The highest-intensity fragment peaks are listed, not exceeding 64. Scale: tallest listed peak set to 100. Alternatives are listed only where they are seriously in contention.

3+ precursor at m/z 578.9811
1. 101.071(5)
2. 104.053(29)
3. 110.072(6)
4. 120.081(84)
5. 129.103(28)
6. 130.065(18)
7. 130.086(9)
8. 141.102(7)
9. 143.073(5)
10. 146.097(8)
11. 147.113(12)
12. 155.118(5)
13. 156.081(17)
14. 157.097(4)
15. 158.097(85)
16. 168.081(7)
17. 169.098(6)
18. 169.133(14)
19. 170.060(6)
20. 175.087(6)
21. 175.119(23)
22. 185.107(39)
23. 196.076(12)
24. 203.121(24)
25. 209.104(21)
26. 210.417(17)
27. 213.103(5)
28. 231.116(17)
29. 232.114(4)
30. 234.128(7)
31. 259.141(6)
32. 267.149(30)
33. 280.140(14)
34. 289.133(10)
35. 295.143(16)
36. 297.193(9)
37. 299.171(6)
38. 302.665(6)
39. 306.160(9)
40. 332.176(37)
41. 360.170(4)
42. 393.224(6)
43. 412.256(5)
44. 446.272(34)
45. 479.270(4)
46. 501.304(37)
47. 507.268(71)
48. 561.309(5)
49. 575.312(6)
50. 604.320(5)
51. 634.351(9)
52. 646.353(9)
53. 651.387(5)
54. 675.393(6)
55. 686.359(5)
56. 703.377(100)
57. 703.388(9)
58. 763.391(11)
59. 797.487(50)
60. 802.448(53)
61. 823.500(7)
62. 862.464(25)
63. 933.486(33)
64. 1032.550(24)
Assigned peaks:
immonium M 104.053
immonium H 110.072
y1 175.119
b2 209.104
y2-NH3 259.141
b3 280.140
internal-ALN 299.171
b6++ 302.665
b4 393.224
y4 446.272
a5 479.270
b5 507.268
y5 575.312
b6 604.320
y6 646.353
a7 675.393
b7-NH3 686.359
y7 703.377
b7 703.388
Best candidate: AHALNPVVMVGAEGLTR
Conf.: 0.99
Explained intensity: 31%
Bond coverage: 11 of 16
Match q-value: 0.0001
Neutral mass: 1733.921 Da

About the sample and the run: Biological source: Cupriavidus necator H16. Recorded for this sample: strain: Re2058/pCB113 (derived from H16); material: promoter pull-down eluate from crude protein extract; medium: mineral salts medium with canola oil and urea; treatment: promoter DNA pull-down. Proteolysis: trypsin. Instrument for these spectra: Q Exactive HF. These are deconvoluted peaks, so an ion of higher charge, the precursor included, can appear at its 1+ m/z.